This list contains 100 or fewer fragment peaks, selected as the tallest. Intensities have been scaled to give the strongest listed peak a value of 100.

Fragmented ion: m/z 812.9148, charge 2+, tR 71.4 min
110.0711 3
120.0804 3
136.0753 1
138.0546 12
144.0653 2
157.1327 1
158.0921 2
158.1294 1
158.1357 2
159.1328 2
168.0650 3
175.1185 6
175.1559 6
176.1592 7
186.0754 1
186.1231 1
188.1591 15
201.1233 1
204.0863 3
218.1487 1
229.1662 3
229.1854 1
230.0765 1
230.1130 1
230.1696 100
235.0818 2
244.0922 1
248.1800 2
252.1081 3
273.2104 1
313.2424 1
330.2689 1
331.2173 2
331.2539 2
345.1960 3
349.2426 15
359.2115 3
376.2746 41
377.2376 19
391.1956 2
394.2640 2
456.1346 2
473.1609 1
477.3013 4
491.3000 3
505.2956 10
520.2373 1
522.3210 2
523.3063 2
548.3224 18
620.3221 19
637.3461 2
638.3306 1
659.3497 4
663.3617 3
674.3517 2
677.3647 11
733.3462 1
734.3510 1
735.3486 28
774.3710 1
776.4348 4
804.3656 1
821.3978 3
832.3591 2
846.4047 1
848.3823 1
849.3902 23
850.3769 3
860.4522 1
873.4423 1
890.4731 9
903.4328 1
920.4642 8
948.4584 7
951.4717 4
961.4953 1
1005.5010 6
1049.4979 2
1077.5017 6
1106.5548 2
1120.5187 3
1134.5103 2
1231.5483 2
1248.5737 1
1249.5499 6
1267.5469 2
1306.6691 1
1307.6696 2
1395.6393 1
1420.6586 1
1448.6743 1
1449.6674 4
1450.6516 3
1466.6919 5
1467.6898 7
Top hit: [TMT6plex]-FQDDNVEGDK[TMT6plex] [secure, 99%]
Mass error: +0.3 ppm | Matched intensity: 68% | Bonds covered: 9 of 9 | Protein: Nuclear pore complex protein Nup205 (NUP205, Q92621) | Position in protein: 1733-1742 | Neutral mass: 1623.815 Da | Residues whose order the peaks leave open: none
Labelled peaks:
  230.1696 cleaved tag
  376.2746 y1+
  735.3486 b4+
  849.3902 b5+
  620.3221 b3+
  377.2376 b1+
  548.3224 y3+
  349.2426 a1+
  677.3647 y4+
  505.2956 b2+
  890.4731 y6+
  920.4642 a6+
  948.4584 b6+
  1077.5017 b7+
  1249.5499 b9+
  1005.5010 y7+
  776.4348 y5+
  659.3497 y4-H2O+
  477.3013 a2+
  120.0804 immonium F
  821.3978 a5+
  1120.5187 y8+
  491.3000 y2+
  832.3591 b5-NH3+
  1231.5483 b9-H2O+
  244.0922 QD internal
  230.0765 DN internal
  873.4423 y6-NH3+
  473.1609 QDDN internal

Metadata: Organism(s): Homo sapiens. The sample: strain: KKU-213; material: biliary tract cancer cells; extract: whole proteome. Enzyme used for proteolysis: trypsin. The mass spectrometer was Q Exactive.